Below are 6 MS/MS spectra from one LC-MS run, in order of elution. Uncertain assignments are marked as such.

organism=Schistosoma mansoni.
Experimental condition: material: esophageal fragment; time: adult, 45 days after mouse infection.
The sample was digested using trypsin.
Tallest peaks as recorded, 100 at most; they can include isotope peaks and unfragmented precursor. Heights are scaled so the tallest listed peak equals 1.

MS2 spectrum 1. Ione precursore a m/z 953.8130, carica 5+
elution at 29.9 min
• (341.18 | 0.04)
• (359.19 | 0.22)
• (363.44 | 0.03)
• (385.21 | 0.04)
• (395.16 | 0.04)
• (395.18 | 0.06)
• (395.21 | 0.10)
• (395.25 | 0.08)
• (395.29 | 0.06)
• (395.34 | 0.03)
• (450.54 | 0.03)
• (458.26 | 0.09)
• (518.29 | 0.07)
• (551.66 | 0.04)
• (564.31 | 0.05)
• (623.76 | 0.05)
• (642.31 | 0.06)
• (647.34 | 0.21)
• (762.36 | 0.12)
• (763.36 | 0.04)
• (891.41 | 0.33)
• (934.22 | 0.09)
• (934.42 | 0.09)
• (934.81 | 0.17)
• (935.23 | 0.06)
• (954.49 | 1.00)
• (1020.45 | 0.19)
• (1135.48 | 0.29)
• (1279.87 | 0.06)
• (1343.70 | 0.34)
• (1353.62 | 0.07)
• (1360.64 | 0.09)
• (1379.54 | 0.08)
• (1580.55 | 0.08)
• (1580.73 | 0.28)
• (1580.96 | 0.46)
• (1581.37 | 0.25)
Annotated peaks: no ion series assigned
Rank 1: no peptide assigned

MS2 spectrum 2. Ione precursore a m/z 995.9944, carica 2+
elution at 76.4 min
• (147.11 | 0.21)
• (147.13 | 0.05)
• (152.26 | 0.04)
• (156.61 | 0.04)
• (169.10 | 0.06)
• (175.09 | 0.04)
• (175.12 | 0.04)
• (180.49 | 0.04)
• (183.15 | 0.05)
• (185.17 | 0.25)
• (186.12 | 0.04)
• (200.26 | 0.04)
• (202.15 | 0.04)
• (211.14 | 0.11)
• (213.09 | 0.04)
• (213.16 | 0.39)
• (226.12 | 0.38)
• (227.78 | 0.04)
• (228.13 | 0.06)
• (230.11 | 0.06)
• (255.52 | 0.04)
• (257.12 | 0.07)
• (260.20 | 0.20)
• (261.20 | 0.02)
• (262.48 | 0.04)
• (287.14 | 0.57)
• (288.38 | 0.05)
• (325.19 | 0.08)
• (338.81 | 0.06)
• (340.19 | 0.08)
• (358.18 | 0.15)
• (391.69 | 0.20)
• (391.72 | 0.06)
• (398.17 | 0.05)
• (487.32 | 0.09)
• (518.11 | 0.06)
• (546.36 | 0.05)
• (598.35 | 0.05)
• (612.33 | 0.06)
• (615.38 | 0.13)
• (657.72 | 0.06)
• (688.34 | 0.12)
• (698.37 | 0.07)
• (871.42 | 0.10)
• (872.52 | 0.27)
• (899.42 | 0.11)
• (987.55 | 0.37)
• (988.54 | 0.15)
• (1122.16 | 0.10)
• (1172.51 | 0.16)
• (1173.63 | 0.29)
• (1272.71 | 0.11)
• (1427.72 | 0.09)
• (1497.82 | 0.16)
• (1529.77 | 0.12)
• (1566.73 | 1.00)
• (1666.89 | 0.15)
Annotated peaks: no ion series assigned
Rank 1: unknown

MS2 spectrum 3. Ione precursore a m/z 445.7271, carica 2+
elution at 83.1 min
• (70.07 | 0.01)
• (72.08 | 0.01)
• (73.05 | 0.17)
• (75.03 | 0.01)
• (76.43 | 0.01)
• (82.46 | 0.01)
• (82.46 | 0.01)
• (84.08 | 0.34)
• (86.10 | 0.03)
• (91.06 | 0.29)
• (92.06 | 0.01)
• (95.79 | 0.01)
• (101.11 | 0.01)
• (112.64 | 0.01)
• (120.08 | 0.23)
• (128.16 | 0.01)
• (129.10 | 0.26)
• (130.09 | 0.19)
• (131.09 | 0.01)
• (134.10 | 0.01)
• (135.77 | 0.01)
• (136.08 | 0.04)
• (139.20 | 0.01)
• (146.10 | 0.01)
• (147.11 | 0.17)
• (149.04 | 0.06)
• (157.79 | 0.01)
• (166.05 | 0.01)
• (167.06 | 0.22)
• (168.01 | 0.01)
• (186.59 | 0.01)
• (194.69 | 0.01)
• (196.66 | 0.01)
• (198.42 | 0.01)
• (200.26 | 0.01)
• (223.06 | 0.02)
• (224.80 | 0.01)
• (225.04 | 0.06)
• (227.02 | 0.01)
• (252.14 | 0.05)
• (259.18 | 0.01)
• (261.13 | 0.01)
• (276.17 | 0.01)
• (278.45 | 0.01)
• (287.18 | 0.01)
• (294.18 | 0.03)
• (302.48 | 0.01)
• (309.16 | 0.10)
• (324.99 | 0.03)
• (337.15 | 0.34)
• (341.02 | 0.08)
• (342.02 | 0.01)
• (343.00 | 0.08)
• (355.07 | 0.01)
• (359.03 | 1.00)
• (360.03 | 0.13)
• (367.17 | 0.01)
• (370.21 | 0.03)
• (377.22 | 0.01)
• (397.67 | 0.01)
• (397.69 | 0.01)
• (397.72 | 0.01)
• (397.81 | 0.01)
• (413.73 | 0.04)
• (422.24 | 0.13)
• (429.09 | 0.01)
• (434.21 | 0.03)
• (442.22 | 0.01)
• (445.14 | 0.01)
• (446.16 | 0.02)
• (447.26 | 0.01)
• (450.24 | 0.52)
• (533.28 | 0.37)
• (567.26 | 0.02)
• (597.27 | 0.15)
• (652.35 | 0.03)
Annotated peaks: no ion series assigned
Rank 1: not identified

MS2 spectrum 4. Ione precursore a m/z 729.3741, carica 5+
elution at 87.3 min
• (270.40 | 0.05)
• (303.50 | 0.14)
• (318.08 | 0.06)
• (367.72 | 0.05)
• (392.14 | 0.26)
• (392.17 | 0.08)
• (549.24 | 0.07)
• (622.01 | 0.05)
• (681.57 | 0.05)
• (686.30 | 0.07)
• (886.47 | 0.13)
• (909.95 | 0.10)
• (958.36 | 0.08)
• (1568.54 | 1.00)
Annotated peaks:
549.24 y4
686.30 y5 +H
Rank 1: LRRGM(+15.99)FALLPLDTFSHGILENPFALMHQMDR (unlikely); alternatively LRRGMFALLPLDTFSHGILENPFALM(+15.99)HQMDR (unlikely)

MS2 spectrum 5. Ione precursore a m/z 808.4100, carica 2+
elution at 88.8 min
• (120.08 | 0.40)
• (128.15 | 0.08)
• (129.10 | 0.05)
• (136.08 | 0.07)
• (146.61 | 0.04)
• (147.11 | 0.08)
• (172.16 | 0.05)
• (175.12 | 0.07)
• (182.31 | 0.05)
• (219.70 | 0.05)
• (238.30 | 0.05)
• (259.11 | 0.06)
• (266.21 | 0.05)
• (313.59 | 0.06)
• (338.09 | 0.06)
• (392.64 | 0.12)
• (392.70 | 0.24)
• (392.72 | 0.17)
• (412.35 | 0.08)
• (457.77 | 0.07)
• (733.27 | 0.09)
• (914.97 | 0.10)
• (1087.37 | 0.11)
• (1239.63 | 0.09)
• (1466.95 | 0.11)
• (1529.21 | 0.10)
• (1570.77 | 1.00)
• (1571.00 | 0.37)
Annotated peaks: no ion series assigned
Rank 1: not identified

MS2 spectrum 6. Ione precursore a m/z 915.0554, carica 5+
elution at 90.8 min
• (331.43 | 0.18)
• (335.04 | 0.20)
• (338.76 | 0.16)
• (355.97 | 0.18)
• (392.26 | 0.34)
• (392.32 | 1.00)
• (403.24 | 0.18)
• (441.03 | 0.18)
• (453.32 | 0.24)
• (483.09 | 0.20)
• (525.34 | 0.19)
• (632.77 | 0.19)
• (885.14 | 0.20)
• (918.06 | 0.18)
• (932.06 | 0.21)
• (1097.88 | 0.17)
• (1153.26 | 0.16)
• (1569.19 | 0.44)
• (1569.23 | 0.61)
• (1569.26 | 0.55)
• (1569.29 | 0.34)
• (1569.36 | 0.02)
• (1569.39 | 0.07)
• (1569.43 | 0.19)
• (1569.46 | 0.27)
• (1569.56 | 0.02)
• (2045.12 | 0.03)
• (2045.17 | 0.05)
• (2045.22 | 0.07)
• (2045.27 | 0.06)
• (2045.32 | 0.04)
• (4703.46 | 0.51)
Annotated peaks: no ion series assigned
Rank 1: unassigned